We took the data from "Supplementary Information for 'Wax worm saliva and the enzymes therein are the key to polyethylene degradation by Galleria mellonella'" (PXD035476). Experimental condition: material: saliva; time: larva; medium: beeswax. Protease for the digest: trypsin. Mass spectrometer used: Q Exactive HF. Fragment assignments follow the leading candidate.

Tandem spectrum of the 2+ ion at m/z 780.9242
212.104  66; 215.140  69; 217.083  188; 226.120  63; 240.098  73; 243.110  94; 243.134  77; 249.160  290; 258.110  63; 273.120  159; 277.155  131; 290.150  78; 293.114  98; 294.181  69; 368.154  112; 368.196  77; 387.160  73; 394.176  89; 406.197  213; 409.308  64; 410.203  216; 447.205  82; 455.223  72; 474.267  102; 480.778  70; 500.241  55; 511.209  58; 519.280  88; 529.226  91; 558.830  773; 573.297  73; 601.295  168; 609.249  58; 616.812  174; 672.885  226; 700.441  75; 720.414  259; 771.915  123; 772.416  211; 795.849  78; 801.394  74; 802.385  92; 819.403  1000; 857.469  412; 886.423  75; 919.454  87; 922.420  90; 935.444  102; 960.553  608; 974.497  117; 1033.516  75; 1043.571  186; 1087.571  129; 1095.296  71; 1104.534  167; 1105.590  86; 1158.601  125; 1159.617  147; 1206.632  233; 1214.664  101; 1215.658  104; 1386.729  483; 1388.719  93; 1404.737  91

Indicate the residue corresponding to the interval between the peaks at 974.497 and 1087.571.
Gap: 113.074 | Match: leucine or isoleucine (L/I) | Residue mass: 113.084

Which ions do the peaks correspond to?
b(2)	217.083
y(2)-NH3	273.120
y(2)	290.150
y(4)	474.267
y(8) 2+	480.778
y(9) 2+	558.830
a(5)	573.297
b(5)	601.295
y(11) 2+	672.885
y(6)	700.441
p-H2O 2+	771.915
p-NH3 2+	772.416
y(8)	960.553
b(8)	974.497
b(9)	1087.571
y(10)-NH3	1214.664
y(10)-NH3 isotope	1215.658
b(12)	1386.729

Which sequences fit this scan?
SELDRPYLLAIDR, very strong, 99%

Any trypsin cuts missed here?
Zero.

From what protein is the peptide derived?
Ommochrome-binding protein-like (LOC113509351, A0A6J1W702), residues 57 to 69.